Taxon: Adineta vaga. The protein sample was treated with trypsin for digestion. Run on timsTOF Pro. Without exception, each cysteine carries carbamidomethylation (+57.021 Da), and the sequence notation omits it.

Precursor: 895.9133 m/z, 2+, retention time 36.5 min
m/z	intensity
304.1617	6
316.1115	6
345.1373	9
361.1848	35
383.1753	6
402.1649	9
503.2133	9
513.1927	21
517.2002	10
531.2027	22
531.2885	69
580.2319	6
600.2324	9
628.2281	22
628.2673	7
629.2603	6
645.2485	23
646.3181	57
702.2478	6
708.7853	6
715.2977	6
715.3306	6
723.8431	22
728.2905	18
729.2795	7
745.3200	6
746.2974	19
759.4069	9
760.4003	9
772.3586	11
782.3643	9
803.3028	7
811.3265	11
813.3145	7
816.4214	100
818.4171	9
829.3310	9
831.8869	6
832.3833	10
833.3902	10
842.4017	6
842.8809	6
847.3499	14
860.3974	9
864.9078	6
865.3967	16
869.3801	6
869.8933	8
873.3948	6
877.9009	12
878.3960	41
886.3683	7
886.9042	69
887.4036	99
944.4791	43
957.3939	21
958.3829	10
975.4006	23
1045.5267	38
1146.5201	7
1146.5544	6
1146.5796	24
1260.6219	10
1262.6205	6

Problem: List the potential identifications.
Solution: AGTDGENTTQGLDGLGER
ID confidence: confident, 99%
Competing matches: none

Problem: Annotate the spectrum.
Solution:
y2 304.16
b4 345.14
y3 361.18
b5 402.16
a6 503.21
b6-H2O 513.19
b6 531.20
y5 531.29
b7-NH3 628.23
b7 645.25
y6 646.32
y14-NH3^2+ 715.33
y14^2+ 723.84
b8-H2O 728.29
b8-NH3 729.28
b8 746.30
y7 759.41
y15-H2O^2+ 772.36
y8 816.42
b9-H2O 829.33
y16^2+ 831.89
y16^2+ isotope 832.38
b9 847.35
y17^2+ 860.40
precursor-H2O^2+ 886.90
precursor-NH3^2+ 887.40
y9 944.48
b10-H2O 957.39
b10-NH3 958.38
b10 975.40
y10 1045.53
y11 1146.58
y12 1260.62